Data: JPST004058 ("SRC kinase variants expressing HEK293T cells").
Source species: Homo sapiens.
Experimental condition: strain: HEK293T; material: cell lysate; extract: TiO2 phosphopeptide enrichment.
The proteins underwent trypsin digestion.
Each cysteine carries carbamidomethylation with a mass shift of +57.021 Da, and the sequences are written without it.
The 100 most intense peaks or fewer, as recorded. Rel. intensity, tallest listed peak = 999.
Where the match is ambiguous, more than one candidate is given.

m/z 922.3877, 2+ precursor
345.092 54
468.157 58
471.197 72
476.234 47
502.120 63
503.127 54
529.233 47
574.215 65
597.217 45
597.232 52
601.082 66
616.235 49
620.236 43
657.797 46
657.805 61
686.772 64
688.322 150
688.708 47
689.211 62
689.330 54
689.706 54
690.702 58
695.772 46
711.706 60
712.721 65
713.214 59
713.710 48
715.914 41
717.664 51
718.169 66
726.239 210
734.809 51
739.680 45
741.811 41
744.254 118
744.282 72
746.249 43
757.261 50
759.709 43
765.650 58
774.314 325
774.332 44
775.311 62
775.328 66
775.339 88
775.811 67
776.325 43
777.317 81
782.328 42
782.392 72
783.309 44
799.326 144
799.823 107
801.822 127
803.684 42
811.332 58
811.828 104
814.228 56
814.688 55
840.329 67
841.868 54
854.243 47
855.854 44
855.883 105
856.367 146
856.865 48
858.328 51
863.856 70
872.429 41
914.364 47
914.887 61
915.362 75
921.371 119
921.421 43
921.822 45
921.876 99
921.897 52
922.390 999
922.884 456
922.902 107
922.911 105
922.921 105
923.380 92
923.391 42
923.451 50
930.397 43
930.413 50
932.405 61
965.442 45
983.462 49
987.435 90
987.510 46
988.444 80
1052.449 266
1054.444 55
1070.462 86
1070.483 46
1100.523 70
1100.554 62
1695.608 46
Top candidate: EIY[Phospho]EELGRPGEEDLD
Posterior probability: 99%
Next best: n/a
Formula: C75H115N18O34P
Bonds covered: 8 of 14
Source protein: Zinc finger MYM-type protein 3 (ZMYM3, Q14202)
Residues: 1356-1370
Measured neutral mass: 1842.761 Da
Order taken from the database: E1-E5, P9-G10
Identified fragments: 468.157: b3-H2O, 502.120: internal Y[Phospho]EE, 620.236: y5, 726.239: b5-H2O, 741.811: b12²⁺, 744.254: b5, 774.314: y7, 775.311: y7 isotope, 799.326: b13²⁺, 799.823: b13²⁺ isotope, 855.854: b14²⁺, 914.364: b7, 922.390: parent²⁺, 922.884: parent²⁺ isotope, 930.413: y8, 987.435: y9, 988.444: y9 isotope, 1052.449: b8-H2O, 1070.462: b8, 1100.523: y10